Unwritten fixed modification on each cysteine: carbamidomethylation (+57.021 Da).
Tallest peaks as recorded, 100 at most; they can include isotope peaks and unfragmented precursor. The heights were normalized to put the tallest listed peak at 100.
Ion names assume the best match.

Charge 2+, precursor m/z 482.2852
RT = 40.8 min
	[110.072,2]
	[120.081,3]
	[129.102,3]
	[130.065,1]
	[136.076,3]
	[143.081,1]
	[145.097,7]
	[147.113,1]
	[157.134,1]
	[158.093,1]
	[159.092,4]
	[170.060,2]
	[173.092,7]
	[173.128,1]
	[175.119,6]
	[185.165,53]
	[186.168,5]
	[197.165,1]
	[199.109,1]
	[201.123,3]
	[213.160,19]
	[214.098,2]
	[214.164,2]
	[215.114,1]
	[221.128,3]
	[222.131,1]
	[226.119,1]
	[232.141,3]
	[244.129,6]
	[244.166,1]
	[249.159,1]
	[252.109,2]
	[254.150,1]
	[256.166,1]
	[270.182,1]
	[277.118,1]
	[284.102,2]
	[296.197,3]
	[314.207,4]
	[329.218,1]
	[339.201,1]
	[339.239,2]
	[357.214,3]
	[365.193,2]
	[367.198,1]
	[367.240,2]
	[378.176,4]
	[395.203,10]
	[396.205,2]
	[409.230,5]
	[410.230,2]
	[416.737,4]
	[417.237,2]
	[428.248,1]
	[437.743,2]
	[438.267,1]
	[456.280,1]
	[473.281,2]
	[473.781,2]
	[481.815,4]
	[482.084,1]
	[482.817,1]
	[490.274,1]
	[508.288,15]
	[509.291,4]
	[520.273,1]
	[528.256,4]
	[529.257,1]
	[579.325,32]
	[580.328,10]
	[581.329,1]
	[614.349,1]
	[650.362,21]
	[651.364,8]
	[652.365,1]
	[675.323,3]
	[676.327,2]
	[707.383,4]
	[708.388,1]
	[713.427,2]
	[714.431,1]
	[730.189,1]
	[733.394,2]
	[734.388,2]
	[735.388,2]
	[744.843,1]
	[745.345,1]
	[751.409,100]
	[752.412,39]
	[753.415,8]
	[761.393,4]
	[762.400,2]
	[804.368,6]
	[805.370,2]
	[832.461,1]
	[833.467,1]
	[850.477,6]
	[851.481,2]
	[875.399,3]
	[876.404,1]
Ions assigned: 175.12 is y1, 232.14 is y2, 395.20 is y3, 508.29 is y4, 579.33 is y5, 650.36 is y6, 751.41 is y7, 850.48 is y8, 213.16 is b2, 314.21 is b3, 456.28 is b5, 158.09 is y1-NH3, 215.11 is y2-NH3, 378.18 is y3-NH3, 490.27 is y4-H2O, 733.39 is y7-H2O, 734.39 is y7-NH3, 832.46 is y8-H2O, 416.74 is y8-H2O++, 296.20 is b3-H2O, 438.27 is b5-H2O, 185.17 is a2, 473.28 is parent-H2O++, 143.08 is internal AA, 145.10 is internal TA-CO, 173.09 is internal TA, 173.13 is internal VT-CO, 201.12 is internal VT, 226.12 is internal TAA-H2O, 244.13 is internal TAA, 256.17 is internal AAL, 357.21 is internal TAAL, 136.08 is imm. Y, 186.17 is a2 iso1, 214.16 is b2 iso1, 396.21 is y3 iso1, 417.24 is y8-H2O++ iso1, 473.78 is parent-H2O++ iso1, 509.29 is y4 iso1, 580.33 is y5 iso1, 581.33 is y5 iso2, 651.36 is y6 iso1, 652.37 is y6 iso2, 735.39 is y7-NH3 iso1, 752.41 is y7 iso1, 753.42 is y7 iso2, 833.47 is y8-H2O iso1, 851.48 is y8 iso1
Match: LVTAALYGR, probability 0.99
Molecular formula: C44H74N12O12 | Cleavages seen: 8 of 8 | Organism: Homo sapiens | Precursor neutral mass: 962.556 Da

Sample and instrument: Species of origin: Homo sapiens. The experiment used HCD for fragmentation.